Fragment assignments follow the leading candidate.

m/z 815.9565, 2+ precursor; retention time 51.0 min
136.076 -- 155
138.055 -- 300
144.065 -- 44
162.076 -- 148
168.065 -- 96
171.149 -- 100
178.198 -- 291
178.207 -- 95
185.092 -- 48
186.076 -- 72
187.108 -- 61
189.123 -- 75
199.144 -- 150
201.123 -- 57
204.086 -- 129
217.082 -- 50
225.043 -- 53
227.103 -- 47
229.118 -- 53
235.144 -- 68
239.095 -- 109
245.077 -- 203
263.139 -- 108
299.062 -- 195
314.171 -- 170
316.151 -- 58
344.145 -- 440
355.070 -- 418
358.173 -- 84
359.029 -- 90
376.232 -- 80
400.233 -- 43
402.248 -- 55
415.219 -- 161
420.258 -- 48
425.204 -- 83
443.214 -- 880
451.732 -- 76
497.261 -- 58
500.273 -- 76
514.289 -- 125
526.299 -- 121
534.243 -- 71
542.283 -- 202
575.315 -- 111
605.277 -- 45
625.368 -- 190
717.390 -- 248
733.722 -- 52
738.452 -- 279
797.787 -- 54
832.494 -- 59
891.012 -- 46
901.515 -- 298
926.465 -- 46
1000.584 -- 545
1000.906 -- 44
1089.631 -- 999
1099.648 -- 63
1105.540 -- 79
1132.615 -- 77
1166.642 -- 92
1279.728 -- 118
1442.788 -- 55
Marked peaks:
y_2 189.123
y_11 1089.631
b_2 199.144
b_3 314.171
b_4 443.214
b_5 542.283
b_12 1166.642
b_13 1279.728
b_14 1442.788
b_4-18 425.204
b_12-17^2 575.315
a_2 171.149
a_4 415.219
a_5 514.289
int. VDE 344.145
int. PATAGK 526.299
immonium Y 136.076
ID: VVDEVPATAGKVIYVA
Match probability: 90%
PTMs: none
Molecular formula: C75H123N17O23
Calculated monoisotopic mass: 1629.8978 Da
Mass error: +0.4 ppm
Backbone bonds with an ion: 7 of 15
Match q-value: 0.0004
Protein match: Uncharacterized protein (PHYPA_019951, A0A2K1JDS1)
Taxon: Physcomitrium patens
Order not fixed by the main ion series: P6-V12, V15-A16

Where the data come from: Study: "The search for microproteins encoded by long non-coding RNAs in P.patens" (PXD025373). The specimen is from Physcomitrium patens. Digestion protocol: none (no protease). Acquisition: HCD on Q Exactive HF.